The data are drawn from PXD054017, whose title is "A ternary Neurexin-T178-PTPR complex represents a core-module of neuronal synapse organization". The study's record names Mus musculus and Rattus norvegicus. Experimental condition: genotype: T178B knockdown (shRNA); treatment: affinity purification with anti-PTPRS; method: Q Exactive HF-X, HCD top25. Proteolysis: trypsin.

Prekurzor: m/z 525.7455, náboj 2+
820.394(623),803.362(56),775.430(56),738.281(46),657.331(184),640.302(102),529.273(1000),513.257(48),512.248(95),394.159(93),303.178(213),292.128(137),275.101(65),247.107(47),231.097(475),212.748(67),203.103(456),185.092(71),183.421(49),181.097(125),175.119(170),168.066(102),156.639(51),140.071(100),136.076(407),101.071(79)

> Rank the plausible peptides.
TEYQPEQR - 99%

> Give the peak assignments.
immonium Q: 101.071
immonium Y: 136.076
y1: 175.119
a2: 203.103
b2: 231.097
YQ internal: 292.128
y2: 303.178
b3: 394.159
y4-NH3: 512.248
y4: 529.273
y5-NH3: 640.302
y5: 657.331
y6-NH3: 803.362
y6: 820.394

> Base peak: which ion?
m/z 529.273, ion y4, the last 4 residues (PEQR), charge 1+.

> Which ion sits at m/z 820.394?
m/z 820.394 represents y6, namely the last 6 residues (YQPEQR), charge 1+.

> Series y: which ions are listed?
y1, y2, y4, y5 and y6.

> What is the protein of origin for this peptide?
Neuronal vesicle trafficking-associated protein 2 (Nsg2, P47759, Mus musculus), residues 50 to 57; number of other genes with the same peptide: 1.